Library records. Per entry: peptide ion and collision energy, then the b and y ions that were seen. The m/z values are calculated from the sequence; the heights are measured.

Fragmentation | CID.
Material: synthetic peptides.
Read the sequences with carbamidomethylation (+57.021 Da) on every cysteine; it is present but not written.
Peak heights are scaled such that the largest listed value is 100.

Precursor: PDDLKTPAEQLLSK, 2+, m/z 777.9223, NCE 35
(234.145,3) (y2)
(328.114,32) (b3)
(347.229,4) (y3)
(441.198,22) (b4)
(443.256,1) (y8 2+)
(460.313,3) (y4)
(484.240,2) (b9 2+)
(493.779,1) (y9 2+)
(548.269,4) (b10 2+)
(557.827,3) (y10 2+)
(569.293,21) (b5)
(588.372,7) (y5)
(604.812,5) (b11 2+)
(614.369,13) (y11 2+)
(661.354,3) (b12 2+)
(670.341,21) (b6)
(671.882,27) (y12 2+)
(704.870,6) (b13 2+)
(717.414,7) (y6)
(729.396,5) (y13 2+)
(767.393,1) (b7)
(788.451,3) (y7)
(838.430,3) (b8)
(885.504,100) (y8)
(967.473,6) (b9)
(986.552,81) (y9)
(1095.532,4) (b10)
(1114.647,25) (y10)
(1208.616,6) (b11)
(1227.731,9) (y11)
(1321.700,9) (b12)
(1408.732,3) (b13)

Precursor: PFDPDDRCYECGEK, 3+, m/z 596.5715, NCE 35
(245.128,6) (b2)
(360.155,25) (b3)
(493.208,5) (y4)
(551.226,12) (y8 2+)
(572.235,24) (b5)
(583.732,6) (b9 2+)
(608.740,57) (y9 2+)
(648.253,3) (b10 2+)
(666.253,3) (y10 2+)
(687.262,2) (b6)
(714.780,100) (y11 2+)
(756.780,1) (b12 2+)
(772.293,80) (y12 2+)
(821.301,4) (b13 2+)
(845.827,44) (y13 2+)
(945.344,2) (y7)

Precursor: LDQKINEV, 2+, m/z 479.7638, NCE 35
(229.118,72) (b2)
(243.140,4) (b4 2+)
(247.129,7) (y2)
(356.703,15) (b6 2+)
(357.177,24) (b3)
(361.172,17) (y3)
(365.708,37) (y6 2+)
(421.224,89) (b7 2+)
(423.222,17) (y7 2+)
(485.272,6) (b4)
(598.356,24) (b5)
(602.351,26) (y5)
(712.399,50) (b6)
(730.409,100) (y6)
(841.441,37) (b7)
(845.436,24) (y7)

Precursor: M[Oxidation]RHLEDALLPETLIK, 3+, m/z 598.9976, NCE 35
(342.168,5) (b5 2+)
(350.716,12) (y6 2+)
(399.682,10) (b6 2+)
(407.258,5) (y7 2+)
(435.200,52) (b7 2+)
(441.203,3) (b3)
(474.329,3) (y4)
(491.742,94) (b8 2+)
(548.284,78) (b9 2+)
(554.287,3) (b4)
(661.332,1) (b11 2+)
(683.329,1) (b5)
(700.424,100) (y6)
(711.856,1) (b12 2+)
(768.398,2) (b13 2+)
(798.356,2) (b6)
(813.508,24) (y7)
(824.940,6) (b14 2+)
(869.393,5) (b7)
(926.592,7) (y8)
(982.477,8) (b8)
(997.629,2) (y9)
(1095.562,5) (b9)
(1112.656,3) (y10)

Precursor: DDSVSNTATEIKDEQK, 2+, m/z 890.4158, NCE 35
(275.171,2) (y2)
(318.093,4) (b3)
(404.214,6) (y3)
(417.162,2) (b4)
(504.194,2) (b5)
(519.241,24) (y4)
(581.801,2) (y10 2+)
(618.237,1) (b6)
(631.299,2) (b12 2+)
(638.823,6) (y11 2+)
(647.336,29) (y5)
(682.339,33) (y12 2+)
(688.812,2) (b13 2+)
(719.284,7) (b7)
(731.873,14) (y13 2+)
(753.334,1) (b14 2+)
(760.420,29) (y6)
(775.389,100) (y14 2+)
(790.321,6) (b8)
(817.363,4) (b15 2+)
(832.902,57) (y15 2+)
(990.510,39) (y8)
(1020.412,5) (b10)
(1061.547,35) (y9)
(1133.496,8) (b11)
(1162.595,24) (y10)
(1261.591,2) (b12)
(1276.638,17) (y11)
(1363.670,33) (y12)
(1376.618,17) (b13)
(1462.738,2) (y13)
(1505.660,18) (b14)
(1633.719,6) (b15)

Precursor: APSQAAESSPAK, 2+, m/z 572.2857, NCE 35
(169.097,2) (b2)
(256.129,4) (b3)
(315.203,11) (y3)
(384.188,19) (b4)
(402.235,8) (y4)
(444.725,1) (y9 2+)
(455.225,11) (b5)
(488.241,7) (y10 2+)
(489.267,21) (y5)
(526.262,4) (b6)
(536.767,100) (y11 2+)
(618.309,20) (y6)
(655.305,8) (b7)
(689.346,55) (y7)
(742.337,4) (b8)
(760.384,84) (y8)
(829.369,6) (b9)
(888.442,12) (y9)
(975.474,29) (y10)
(997.458,8) (b11)

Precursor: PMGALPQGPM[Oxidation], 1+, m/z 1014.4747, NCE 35
(320.127,5) (y3)
(448.186,2) (y4)
(470.243,4) (b5)
(545.239,100) (y5)
(658.323,9) (y6)
(695.354,13) (b7)
(752.376,16) (b8)
(786.381,4) (y8)
(849.429,5) (b9)
(917.422,1) (y9)

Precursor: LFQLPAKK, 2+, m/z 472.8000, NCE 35
(147.113,5) (y1)
(261.160,32) (b2)
(275.208,2) (y2)
(342.724,11) (y6 2+)
(346.245,2) (y3)
(389.218,37) (b3)
(416.258,35) (y7 2+)
(443.298,57) (y4)
(502.302,10) (b4)
(556.382,46) (y5)
(599.355,1) (b5)
(670.392,3) (b6)
(684.440,100) (y6)
(798.487,5) (b7)
(831.509,8) (y7)

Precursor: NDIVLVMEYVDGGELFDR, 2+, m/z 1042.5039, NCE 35
(343.161,10) (b3)
(437.214,20) (y3)
(442.230,12) (b4)
(550.298,36) (y4)
(555.314,12) (b5)
(654.382,28) (b6)
(679.341,18) (y5)
(736.362,33) (y6)
(765.351,1) (y13 2+)
(785.423,14) (b7)
(793.384,80) (y7)
(821.893,1) (y14 2+)
(871.427,3) (y15 2+)
(908.411,100) (y8)
(914.465,25) (b8)
(927.969,2) (y16 2+)
(985.482,2) (y17 2+)
(1007.479,55) (y9)
(1077.529,36) (b9)
(1170.543,49) (y10)
(1176.597,54) (b10)
(1291.624,31) (b11)
(1299.585,41) (y11)
(1348.645,17) (b12)
(1405.667,11) (b13)
(1430.626,67) (y12)
(1529.694,20) (y13)
(1534.709,26) (b14)
(1642.778,16) (y14)
(1647.793,14) (b15)
(1741.847,5) (y15)
(1794.862,12) (b16)
(1909.889,4) (b17)

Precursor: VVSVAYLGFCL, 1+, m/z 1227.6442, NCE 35
(385.245,2) (b4)
(439.201,5) (y3)
(496.222,5) (y4)
(609.307,86) (y5)
(619.345,12) (b6)
(732.429,53) (b7)
(772.370,100) (y6)
(789.451,41) (b8)
(843.407,49) (y7)
(936.519,98) (b9)
(942.475,15) (y8)
(1029.507,46) (y9)
(1096.550,97) (b10)

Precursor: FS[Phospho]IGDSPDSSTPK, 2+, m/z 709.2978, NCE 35
(244.166,13) (y2)
(315.074,13) (b2)
(345.213,8) (y3)
(428.158,4) (b3)
(432.245,7) (y4)
(485.180,7) (b4)
(495.722,3) (y10 2+)
(519.277,16) (y5)
(552.264,14) (y11 2+)
(600.207,58) (b5)
(634.304,6) (y6)
(635.764,2) (y12 2+)
(687.239,16) (b6)
(731.357,65) (y7)
(818.389,100) (y8)
(899.318,6) (b8)
(933.416,19) (y9)
(990.437,73) (y10)
(1073.382,2) (b10)
(1103.521,28) (y11)
(1174.430,6) (b11)
(1270.520,2) (y12)
(1271.483,2) (b12)

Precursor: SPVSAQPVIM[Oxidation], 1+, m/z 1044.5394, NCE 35
(371.193,1) (b4)
(442.230,4) (b5)
(475.258,100) (y4)
(570.288,38) (b6)
(603.317,11) (y5)
(667.341,3) (b7)
(674.354,3) (y6)
(761.386,8) (y7)
(766.409,29) (b8)
(860.455,2) (y8)
(879.493,84) (b9)